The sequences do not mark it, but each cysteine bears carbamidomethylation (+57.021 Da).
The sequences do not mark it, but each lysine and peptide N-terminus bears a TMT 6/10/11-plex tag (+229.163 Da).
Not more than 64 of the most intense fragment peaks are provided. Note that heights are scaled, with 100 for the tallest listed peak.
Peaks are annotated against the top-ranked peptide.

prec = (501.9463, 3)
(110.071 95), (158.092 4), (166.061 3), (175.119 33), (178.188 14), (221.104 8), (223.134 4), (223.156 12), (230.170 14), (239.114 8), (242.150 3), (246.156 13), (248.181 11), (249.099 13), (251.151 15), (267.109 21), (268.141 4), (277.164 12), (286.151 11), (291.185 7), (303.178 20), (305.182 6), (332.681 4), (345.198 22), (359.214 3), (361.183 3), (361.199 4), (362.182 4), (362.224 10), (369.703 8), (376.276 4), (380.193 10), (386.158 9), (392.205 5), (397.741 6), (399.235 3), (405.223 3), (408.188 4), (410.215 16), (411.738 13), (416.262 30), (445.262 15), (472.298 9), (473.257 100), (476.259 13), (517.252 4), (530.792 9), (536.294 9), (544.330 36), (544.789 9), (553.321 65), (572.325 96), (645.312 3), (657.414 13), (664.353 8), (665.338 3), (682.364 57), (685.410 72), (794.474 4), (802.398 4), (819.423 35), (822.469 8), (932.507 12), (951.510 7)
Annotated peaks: y_1 +R = 175.119, y_2 +Q = 303.178, y_3 +I = 416.262, y_4 +H = 553.321, y_4++ = 277.164, y_5 +E = 682.364, y_6 +H = 819.423, y_6++ = 410.215, y_7 +L = 932.507, b_1 +D = 345.198, b_2 +Q = 473.257, b_3 +V = 572.325, b_4 +L = 685.410, b_5 +H = 822.469, b_5++ = 411.738, b_6 +E = 951.510, b_6++ = 476.259, b_7++ +H = 544.789, y_1-NH3 = 158.092, y_2-NH3 = 286.151, y_3-NH3 = 399.235, y_4-NH3 = 536.294, y_5-H2O = 664.353, y_5-NH3 = 665.338, y_5-H2O++ = 332.681, y_6-NH3 = 802.398, a_2 = 445.262, a_3 = 544.330, a_4 = 657.414, a_5 = 794.474, int LH-CO = 223.156, int HE-CO = 239.114, int IQ = 242.150, int HE-H2O = 249.099, int LH = 251.151, int HE = 267.109, int LHE-H2O = 362.182, int LHE = 380.193, int LHEH = 517.252, Imm-H = 110.071, cleaved tag = 230.170
Peptide call: DQVLHEHIQR
Chance of being right: 99%
Modified residues: only the fixed ones
Chemical formula: C62[13C]4H107N20[15N]O19
Error: +0.9 ppm
Explained intensity: 86%
Bond coverage: 9 of 9
Species: Homo sapiens
Measured neutral mass: 1502.817 Da
Order not fixed by the main ion series: none

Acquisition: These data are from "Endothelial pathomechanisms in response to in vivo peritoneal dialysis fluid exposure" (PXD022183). The biological source of the sample is Homo sapiens. Protease used: trypsin. Instrument: Q Exactive (fragmentation by HCD).